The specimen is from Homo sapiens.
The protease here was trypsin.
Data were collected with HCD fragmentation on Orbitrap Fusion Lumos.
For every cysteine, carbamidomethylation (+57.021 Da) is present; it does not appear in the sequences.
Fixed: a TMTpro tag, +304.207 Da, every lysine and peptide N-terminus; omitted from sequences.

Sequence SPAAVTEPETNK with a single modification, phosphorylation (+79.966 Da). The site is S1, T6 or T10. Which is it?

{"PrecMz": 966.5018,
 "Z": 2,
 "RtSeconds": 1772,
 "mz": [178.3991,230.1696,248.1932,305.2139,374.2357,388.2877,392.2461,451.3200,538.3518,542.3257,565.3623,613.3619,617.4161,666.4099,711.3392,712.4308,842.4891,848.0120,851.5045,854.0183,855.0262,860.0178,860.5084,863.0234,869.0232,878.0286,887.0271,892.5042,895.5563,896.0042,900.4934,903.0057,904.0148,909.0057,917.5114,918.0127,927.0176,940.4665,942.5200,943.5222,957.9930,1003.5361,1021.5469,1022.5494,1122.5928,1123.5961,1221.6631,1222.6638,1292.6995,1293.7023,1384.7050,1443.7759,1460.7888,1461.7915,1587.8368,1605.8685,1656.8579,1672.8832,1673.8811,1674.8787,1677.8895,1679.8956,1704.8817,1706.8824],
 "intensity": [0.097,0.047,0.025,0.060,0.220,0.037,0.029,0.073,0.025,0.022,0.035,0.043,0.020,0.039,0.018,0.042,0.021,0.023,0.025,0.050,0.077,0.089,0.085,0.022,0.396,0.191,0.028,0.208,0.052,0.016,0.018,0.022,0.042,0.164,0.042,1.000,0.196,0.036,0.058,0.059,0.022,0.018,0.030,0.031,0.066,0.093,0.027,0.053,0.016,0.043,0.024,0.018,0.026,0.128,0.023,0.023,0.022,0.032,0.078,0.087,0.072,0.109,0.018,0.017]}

The modification sits at S1, so the peptide is S[Phospho]PAAVTEPETNK. On the basis of y7 at 1122.5928, y8 at 1221.6631 and y11 at 1460.7888, the site that fits is S1, not T6. S1, not T10, is consistent with y3 at 666.4099, y5 at 892.5042 and y7 at 1122.5928.

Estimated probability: 99%
Fragment ions:
  451.3200 y1
  565.3623 y2
  666.4099 y3
  892.5042 y5
  1021.5469 y6
  1122.5928 y7
  1221.6631 y8
  1292.6995 y9
  1460.7888 y11
  711.3392 b4
  1003.5361 y6-H2O
  1443.7759 y11-NH3
  542.3257 b3-H3PO4
  613.3619 b4-H3PO4
  712.4308 b5-H3PO4
  942.5200 b7-H3PO4
  917.5114 prec-H3PO4 2+
  957.9930 prec-NH3 2+
  305.2139 cleaved tag
  943.5222 b7-H3PO4 13C
  1022.5494 y6 13C